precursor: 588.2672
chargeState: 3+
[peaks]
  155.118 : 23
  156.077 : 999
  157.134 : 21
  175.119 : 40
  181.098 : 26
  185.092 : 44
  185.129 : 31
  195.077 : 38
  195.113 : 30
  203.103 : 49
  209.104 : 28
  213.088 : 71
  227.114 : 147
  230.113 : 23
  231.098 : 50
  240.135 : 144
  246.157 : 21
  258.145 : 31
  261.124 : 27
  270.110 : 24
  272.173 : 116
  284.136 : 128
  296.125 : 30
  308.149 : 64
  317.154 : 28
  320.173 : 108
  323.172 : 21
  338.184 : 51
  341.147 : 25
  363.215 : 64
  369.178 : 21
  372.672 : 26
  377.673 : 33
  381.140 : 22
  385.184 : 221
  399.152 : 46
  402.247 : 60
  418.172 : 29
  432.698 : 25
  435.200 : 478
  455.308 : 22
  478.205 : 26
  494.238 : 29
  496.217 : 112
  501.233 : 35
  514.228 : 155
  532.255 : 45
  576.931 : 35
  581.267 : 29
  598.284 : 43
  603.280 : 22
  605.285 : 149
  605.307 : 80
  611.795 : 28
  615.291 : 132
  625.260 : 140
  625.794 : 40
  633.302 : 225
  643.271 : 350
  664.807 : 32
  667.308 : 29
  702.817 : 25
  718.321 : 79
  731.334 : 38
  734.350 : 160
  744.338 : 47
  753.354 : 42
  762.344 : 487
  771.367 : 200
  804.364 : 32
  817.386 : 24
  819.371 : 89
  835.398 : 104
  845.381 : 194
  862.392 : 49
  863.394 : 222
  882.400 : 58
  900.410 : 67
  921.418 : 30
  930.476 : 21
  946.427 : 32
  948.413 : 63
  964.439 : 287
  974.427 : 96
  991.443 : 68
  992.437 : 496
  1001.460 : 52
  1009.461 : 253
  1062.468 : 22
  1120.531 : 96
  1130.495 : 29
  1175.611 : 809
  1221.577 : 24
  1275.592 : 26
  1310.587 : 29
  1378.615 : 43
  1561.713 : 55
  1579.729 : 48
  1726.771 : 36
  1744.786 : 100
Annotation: 156.077 y1, 185.092 internal DP-CO, 203.103 internal TE-CO, 209.104 y2-H2O, 213.088 internal DP, 227.114 y2, 230.113 internal TGA, 231.098 internal TE, 240.135 internal EK-H2O, 258.145 internal EK, 284.136 y3, 308.149 b5-H2O^2, 317.154 b5^2, 320.173 b2, 372.672 b6-H2O^2, 377.673 y7-NH3^2, 385.184 y4, 418.172 b3-NH3, 435.200 b3, 496.217 y5-H2O, 501.233 y9^2, 514.228 y5, 532.255 b4, 605.307 a5, 615.291 b5-H2O, 625.260 y6-H2O, 633.302 b5, 643.271 y6, 664.807 y12^2, 731.334 b12-H2O^2, 734.350 a6, 744.338 b6-H2O, 753.354 y7-H2O, 762.344 b6, 771.367 y7, 804.364 b14^2, 835.398 a7, 845.381 b7-H2O, 863.394 b7, 882.400 y8-H2O, 900.410 y8, 964.439 a8, 974.427 b8-H2O, 992.437 b8, 1001.460 y9, 1120.531 b9, 1130.495 y10, 1310.587 y12-H2O, 1378.615 b11
Best hit: YRDPTETEKEETGAH (high); or RYDPTETEKEETGAH (very low)
These differ by one swap of neighbours.
Elemental formula: C73H111N21O30; Theoretical neutral mass: 1761.7806 Da; Precursor mass error: -0.5 ppm; Share of listed intensity explained: 69%; Source protein: Small ribosomal subunit protein uS2 (rps-0, P46769); Protein positions: 209-223; Observed mass: 1761.780 Da; Specificity: one end was not made by the enzyme; Order taken from the database: Y1-R2

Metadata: Sample from Caenorhabditis elegans. Sample details: strain: syp-4::ha(ie29); gfp::cosa-1(meIs8); genotype: HA-tagged SYP-4, GFP-tagged COSA-1; material: meiotic nuclei from germline; time: young adult (48 hours after L1); medium: peptone-enriched nematode growth medium with E. coli OP50; treatment: bait: anti-HA antibody (SYP-4::HA); extract: anti-HA immunoprecipitation, in-gel digestion. The protease here was chymotrypsin.